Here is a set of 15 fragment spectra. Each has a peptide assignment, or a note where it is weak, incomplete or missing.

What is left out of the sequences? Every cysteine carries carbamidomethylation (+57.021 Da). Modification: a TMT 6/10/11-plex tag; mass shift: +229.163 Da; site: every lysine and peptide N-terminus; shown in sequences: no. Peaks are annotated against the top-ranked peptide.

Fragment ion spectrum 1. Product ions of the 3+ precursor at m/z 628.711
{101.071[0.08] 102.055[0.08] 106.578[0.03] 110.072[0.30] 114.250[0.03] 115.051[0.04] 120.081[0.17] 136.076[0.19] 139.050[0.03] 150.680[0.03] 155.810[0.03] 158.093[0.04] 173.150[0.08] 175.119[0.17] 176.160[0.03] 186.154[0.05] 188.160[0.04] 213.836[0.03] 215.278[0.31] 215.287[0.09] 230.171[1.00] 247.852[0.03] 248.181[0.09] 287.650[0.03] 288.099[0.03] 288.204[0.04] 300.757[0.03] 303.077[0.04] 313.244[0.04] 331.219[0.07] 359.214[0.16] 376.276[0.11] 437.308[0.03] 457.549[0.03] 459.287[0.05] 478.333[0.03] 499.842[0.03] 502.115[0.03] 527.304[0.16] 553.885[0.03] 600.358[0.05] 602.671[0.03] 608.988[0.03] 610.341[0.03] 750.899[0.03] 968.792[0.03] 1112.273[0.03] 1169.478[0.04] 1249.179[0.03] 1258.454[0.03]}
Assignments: -
Candidate sequences: no confident match

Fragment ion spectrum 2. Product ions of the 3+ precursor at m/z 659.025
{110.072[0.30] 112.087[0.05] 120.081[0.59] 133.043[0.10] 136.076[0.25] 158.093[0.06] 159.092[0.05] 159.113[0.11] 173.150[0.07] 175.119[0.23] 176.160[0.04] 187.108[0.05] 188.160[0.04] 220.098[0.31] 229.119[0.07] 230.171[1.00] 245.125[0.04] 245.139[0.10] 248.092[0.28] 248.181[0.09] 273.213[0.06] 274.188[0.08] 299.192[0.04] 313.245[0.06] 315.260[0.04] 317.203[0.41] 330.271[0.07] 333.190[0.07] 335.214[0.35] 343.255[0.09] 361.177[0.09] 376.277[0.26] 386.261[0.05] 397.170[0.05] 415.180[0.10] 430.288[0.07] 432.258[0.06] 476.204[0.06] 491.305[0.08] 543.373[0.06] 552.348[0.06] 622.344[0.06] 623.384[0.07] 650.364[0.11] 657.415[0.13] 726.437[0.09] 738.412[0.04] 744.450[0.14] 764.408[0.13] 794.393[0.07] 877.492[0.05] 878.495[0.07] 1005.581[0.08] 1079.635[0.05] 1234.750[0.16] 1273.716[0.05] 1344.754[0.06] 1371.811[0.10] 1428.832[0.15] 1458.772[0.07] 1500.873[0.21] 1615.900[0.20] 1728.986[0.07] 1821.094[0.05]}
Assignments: -
Candidate sequences: none found

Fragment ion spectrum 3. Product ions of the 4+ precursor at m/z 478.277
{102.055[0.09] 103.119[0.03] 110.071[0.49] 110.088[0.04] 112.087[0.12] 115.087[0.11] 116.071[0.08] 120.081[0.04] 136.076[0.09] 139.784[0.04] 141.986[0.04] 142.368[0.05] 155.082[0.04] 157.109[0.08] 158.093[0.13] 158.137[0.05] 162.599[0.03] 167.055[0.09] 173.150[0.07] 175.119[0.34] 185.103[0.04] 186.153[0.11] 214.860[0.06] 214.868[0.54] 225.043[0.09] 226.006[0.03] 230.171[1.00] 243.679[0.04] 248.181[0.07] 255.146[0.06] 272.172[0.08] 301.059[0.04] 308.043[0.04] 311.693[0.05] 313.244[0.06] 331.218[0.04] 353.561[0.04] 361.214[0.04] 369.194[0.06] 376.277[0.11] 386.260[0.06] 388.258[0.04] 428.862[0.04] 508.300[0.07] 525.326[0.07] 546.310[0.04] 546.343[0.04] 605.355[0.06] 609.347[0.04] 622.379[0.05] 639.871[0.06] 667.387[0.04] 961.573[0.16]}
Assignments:
ion	m/z
y1 +R	175.119
y2 +P	272.172
y4 +PR	525.326
y5 +P	622.379
y5++	311.693
b3++ +STK	388.258
b5 +EG	961.573
y1-H2O	157.109
y1-NH3	158.093
y2-NH3	255.146
y4-NH3	508.300
y5-NH3	605.355
immonium E	102.055
immonium R-NH3	112.087
intact tag	230.171
Candidate sequences: {"STKEGPETPPRPR": 0.95}
Modified residues: only the fixed ones
Molecular formula: C77[13C]8H142N22[15N]2O25
Intensity explained: 44%

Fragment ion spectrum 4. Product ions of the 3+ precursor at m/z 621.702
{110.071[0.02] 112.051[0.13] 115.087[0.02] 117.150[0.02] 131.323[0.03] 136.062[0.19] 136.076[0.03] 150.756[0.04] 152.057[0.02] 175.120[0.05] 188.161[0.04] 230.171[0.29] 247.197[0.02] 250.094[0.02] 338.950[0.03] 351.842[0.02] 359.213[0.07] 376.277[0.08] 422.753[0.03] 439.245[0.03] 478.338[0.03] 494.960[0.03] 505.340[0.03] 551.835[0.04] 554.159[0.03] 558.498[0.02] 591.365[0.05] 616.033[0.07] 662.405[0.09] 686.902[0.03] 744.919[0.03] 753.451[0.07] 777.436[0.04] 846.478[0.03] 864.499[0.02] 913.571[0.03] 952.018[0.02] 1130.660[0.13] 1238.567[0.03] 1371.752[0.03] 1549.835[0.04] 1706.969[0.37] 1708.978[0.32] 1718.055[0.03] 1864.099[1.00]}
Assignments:
ion	m/z
y1 +K	376.277
y3 +SQ	591.365
y4 +A	662.405
b1 +E	359.213
b6	1130.660
precursor-NH3+++	616.033
intact tag	230.171
Candidate sequences: {"EAQKSQAASQK": 0.80, "something unlisted": 0.20}

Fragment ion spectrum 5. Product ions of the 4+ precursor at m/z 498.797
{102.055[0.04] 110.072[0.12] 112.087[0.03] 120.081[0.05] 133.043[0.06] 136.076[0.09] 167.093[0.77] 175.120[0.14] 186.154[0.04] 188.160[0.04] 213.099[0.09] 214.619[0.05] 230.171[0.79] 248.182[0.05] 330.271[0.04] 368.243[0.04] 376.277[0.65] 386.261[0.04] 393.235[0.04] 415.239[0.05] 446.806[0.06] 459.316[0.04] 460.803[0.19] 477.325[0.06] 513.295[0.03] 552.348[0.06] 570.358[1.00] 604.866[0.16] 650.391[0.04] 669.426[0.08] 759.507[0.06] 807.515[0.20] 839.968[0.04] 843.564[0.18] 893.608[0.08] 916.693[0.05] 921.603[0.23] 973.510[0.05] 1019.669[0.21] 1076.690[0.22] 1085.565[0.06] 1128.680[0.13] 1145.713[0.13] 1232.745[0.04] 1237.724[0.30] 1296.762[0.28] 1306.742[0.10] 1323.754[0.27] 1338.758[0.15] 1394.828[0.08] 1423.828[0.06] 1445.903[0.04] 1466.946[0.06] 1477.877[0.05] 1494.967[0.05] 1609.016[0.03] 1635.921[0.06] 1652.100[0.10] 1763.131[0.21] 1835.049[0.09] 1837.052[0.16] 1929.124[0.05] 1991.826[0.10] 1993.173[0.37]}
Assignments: -
Candidate sequences: no confident match

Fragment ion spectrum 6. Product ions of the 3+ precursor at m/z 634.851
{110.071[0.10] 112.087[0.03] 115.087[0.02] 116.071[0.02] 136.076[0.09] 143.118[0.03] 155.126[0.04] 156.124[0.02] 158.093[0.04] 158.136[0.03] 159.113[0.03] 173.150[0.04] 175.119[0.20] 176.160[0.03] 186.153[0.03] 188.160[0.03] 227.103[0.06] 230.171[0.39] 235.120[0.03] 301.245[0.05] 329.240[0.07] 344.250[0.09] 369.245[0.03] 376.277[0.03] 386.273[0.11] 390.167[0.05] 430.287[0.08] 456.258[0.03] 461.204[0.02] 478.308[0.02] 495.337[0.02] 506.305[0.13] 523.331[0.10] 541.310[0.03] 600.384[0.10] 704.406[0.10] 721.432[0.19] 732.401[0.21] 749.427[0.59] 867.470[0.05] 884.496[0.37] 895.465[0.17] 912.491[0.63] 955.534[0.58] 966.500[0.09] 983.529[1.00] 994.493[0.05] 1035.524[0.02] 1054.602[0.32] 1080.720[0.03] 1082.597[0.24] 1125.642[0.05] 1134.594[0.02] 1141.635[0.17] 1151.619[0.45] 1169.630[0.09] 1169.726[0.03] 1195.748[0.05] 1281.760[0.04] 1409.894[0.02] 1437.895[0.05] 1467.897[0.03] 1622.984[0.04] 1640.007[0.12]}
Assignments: -
Candidate sequences: none found

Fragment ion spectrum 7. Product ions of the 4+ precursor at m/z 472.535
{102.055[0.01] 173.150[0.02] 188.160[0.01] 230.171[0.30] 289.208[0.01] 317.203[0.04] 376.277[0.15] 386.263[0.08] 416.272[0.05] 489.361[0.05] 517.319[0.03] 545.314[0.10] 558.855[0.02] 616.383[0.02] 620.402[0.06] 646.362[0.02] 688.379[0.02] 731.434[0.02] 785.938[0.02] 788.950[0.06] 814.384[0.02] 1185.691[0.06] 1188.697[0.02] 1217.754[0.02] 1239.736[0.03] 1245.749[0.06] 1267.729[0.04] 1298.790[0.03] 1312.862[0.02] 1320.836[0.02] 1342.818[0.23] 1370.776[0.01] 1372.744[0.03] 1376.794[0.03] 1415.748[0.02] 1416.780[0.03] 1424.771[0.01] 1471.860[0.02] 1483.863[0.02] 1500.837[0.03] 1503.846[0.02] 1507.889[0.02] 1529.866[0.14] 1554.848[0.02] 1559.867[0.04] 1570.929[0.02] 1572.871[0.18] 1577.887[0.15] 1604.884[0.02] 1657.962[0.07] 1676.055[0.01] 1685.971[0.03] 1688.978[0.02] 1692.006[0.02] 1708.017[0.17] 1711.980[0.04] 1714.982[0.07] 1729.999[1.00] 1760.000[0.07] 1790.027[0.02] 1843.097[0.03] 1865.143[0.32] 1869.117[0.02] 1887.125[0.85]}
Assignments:
ion	m/z
y1 +K	376.277
y2 +I	489.361
y9++	616.383
y12 +LPE	1570.929
b1 +S	317.203
a1	289.208
precursor	1887.125
immonium E	102.055
intact tag	230.171
Candidate sequences: {"SLPEDSLNSLIIK": 0.55, "something unlisted": 0.45}

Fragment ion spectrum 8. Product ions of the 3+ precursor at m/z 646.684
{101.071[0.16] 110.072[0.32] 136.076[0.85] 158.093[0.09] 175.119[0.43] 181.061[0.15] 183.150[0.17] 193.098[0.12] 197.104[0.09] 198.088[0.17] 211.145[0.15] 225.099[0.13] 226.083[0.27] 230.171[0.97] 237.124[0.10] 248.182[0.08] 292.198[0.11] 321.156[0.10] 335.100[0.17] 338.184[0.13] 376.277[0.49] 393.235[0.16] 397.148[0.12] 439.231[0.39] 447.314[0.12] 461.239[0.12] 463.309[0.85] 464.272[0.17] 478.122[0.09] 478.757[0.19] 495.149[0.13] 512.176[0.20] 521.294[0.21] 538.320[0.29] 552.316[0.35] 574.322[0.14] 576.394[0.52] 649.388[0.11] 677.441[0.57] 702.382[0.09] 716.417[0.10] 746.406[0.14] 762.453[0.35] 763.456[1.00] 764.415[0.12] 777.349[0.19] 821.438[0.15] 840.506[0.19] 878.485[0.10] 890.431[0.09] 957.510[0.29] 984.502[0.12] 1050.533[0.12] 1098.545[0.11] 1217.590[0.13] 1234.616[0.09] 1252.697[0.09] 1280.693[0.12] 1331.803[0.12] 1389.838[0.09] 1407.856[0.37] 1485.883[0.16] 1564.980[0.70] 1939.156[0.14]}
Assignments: -
Candidate sequences: no reliable match

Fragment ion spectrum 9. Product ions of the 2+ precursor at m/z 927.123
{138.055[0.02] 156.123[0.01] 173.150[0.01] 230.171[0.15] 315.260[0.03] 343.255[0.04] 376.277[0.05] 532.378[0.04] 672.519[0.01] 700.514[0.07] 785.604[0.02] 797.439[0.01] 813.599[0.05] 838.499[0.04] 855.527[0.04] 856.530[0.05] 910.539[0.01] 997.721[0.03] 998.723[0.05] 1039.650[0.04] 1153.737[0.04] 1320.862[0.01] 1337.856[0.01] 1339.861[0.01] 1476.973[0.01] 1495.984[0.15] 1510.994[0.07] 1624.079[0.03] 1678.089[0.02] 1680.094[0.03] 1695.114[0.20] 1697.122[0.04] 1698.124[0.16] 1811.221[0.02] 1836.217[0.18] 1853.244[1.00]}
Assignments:
ion	m/z
y1 +K	376.277
y2 +R	532.378
y5 +PPE	855.527
y7 +IA	1039.650
b1 +I	343.255
b2 +K	700.514
b3 +I	813.599
b5 +IA	997.721
b8 +PPE	1320.862
b9 +R	1476.973
y5-NH3	838.499
a1	315.260
a2	672.519
a3	785.604
intact tag	230.171
y5 iso1	856.530
b5 iso1	998.723
Candidate sequences: {"IKIIAPPERK as its M+1 isotope": 0.90}
Modified residues: only the fixed ones
Molecular formula: C78[13C]12H157N18[15N]3O19
Intensity explained: 27%

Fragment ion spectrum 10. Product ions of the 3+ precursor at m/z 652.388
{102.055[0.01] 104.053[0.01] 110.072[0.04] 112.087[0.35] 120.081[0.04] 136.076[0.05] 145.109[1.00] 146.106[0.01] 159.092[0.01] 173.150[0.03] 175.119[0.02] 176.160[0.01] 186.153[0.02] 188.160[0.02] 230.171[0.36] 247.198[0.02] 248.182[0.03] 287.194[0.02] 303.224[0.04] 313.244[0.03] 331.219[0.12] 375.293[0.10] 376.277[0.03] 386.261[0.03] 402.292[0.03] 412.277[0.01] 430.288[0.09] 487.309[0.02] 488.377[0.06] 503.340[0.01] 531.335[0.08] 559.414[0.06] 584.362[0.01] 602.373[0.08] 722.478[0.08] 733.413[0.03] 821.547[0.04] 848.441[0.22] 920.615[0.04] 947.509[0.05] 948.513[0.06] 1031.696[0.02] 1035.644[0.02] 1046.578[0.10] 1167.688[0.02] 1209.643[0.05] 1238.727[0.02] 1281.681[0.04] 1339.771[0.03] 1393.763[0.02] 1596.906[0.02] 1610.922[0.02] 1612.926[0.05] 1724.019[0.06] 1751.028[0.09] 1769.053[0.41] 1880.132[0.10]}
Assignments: -
Candidate sequences: unassigned

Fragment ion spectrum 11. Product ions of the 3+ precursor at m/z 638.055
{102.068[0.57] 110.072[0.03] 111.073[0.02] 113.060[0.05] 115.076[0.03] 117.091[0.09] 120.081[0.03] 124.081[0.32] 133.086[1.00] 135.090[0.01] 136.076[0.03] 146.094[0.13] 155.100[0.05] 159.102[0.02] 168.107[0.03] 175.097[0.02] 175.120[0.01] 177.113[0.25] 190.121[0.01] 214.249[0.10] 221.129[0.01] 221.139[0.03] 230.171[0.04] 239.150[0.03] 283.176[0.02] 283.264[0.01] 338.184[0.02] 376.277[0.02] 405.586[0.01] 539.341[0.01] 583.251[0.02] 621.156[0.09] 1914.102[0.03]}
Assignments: -
Candidate sequences: no reliable match

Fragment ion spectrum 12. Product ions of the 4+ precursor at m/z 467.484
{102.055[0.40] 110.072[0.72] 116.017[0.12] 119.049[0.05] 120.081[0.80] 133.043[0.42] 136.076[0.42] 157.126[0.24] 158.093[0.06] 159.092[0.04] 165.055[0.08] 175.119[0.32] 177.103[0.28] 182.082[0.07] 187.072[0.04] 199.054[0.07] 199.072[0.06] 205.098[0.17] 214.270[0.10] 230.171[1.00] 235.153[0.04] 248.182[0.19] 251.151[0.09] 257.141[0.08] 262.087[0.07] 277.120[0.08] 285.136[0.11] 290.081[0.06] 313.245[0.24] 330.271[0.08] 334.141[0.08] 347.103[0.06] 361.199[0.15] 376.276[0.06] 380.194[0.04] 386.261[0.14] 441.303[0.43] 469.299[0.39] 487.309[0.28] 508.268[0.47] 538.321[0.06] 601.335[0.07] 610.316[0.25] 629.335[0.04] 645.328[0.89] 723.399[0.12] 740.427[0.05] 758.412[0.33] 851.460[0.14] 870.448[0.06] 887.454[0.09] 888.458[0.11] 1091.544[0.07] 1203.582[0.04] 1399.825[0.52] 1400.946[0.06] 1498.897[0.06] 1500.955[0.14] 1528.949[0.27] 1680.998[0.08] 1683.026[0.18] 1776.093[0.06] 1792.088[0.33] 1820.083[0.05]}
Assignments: -
Candidate sequences: none found

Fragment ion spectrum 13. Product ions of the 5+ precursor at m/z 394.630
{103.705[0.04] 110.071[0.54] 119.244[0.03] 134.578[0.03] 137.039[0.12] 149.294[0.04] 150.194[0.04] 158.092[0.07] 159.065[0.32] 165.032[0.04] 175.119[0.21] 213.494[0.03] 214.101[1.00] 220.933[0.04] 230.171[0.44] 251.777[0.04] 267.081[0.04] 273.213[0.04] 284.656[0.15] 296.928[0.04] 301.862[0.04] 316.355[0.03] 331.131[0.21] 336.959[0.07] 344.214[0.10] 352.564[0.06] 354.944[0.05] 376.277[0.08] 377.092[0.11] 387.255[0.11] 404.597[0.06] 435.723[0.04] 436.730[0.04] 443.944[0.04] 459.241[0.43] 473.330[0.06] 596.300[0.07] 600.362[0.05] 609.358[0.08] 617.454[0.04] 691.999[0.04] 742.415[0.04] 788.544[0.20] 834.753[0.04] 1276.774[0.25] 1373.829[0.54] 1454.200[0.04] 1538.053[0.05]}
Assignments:
ion	m/z
y1 +R	175.119
y7	1276.774
y8 +P	1373.829
b1 +N	344.214
b2 +D	459.241
b3 +H	596.300
y1-NH3	158.092
immonium H	110.071
intact tag	230.171
Candidate sequences: {"NDHPTDKKGNR": 0.90}
Modified residues: only the fixed ones
Molecular formula: C75[13C]12H144N23[15N]3O25
Intensity explained: 42%

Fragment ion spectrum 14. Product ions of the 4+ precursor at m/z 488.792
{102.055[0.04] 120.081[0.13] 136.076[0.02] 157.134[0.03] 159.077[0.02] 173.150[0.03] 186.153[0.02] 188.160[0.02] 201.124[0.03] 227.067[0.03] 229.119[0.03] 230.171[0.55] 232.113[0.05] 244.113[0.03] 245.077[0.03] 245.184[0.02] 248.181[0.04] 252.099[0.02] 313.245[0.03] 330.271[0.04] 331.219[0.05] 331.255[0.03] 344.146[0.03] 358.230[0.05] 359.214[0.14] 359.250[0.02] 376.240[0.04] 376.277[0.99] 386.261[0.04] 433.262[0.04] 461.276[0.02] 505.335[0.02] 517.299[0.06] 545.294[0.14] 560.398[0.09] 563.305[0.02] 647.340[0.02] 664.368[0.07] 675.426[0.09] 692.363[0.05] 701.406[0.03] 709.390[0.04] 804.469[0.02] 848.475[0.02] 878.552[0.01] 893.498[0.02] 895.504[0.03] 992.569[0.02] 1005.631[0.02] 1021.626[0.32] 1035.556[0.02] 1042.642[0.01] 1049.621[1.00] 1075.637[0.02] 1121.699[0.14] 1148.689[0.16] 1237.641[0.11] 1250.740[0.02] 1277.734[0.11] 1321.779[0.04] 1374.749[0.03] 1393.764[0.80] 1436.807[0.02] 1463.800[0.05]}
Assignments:
ion	m/z
y1 +K	376.277
y2++ +I	245.184
y3 +A	560.398
y4 +D	675.426
y5 +E	804.469
b1 +E	359.214
b2 +W	545.294
b3 +F	692.363
b4 +K	1049.621
b5 +V	1148.689
b6 +E	1277.734
b8 +DA	1463.800
y1-NH3	359.250
b7-H2O	1374.749
a1	331.219
a2	517.299
a3	664.368
a4	1021.626
internal VE-CO	201.124
internal ED-H2O	227.067
internal VE	229.119
internal ED	245.077
internal VED	344.146
internal FK	505.335
internal KVED	701.406
immonium E	102.055
immonium F	120.081
intact tag	230.171
Candidate sequences: {"EWFKVEDAIK": 0.99}
Modified residues: only the fixed ones
Molecular formula: C84[13C]12H149N16[15N]3O23
Intensity explained: 69%

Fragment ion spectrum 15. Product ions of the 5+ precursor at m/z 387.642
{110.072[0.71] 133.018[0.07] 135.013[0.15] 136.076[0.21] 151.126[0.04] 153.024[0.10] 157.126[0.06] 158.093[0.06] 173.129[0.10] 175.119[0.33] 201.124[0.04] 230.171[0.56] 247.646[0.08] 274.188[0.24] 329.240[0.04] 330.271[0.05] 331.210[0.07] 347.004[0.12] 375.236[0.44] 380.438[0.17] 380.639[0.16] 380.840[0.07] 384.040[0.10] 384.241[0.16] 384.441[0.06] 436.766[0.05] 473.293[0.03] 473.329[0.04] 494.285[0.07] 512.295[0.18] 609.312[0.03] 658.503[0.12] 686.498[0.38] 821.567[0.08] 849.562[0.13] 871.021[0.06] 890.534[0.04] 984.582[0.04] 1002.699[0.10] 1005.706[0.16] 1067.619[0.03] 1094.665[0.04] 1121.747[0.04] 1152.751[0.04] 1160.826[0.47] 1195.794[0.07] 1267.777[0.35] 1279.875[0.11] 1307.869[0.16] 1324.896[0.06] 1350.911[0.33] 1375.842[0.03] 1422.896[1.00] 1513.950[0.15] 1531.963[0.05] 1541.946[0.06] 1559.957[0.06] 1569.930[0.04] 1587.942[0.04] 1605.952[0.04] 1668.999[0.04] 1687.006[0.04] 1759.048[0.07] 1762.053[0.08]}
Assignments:
ion	m/z
y1 +R	175.119
y2 +V	274.188
y3 +T	375.236
y4 +H	512.295
y6 +KD	984.582
y9 +KYT	1605.952
b1 +V	329.240
b2 +K	686.498
b3 +Y	849.562
b5 +TK	1307.869
b6 +D	1422.896
b7 +H	1559.957
y1-NH3	158.093
y4-H2O	494.285
y4-H2O++	247.646
y5-H2O	609.312
y7-H2O	1067.619
y9-H2O	1587.942
b7-H2O	1541.946
a2	658.503
a3	821.567
a5	1279.875
a7	1531.963
precursor-H2O^5	384.040
precursor-NH3^5	384.241
internal TV-CO	173.129
internal TV	201.124
internal KD	473.293
immonium H	110.072
immonium Y	136.076
intact tag	230.171
precursor-NH3^5 iso1	384.441
Candidate sequences: {"VKYTKDHTVR": 0.99}
Modified residues: only the fixed ones
Molecular formula: C79[13C]12H151N20[15N]3O22
Intensity explained: 63%

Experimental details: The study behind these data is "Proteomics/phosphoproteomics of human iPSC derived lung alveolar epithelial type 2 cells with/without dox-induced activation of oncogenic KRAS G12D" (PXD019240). The biological source of the sample is Homo sapiens. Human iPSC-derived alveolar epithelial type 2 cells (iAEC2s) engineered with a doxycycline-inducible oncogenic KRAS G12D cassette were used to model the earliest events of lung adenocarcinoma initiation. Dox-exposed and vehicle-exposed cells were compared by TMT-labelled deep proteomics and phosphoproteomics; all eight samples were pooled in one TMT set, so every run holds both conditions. The protein sample was treated with trypsin for digestion. The peptides were measured on Q Exactive HF-X. Multiply charged fragments may be listed at their singly charged m/z, since the data were charge-deconvoluted.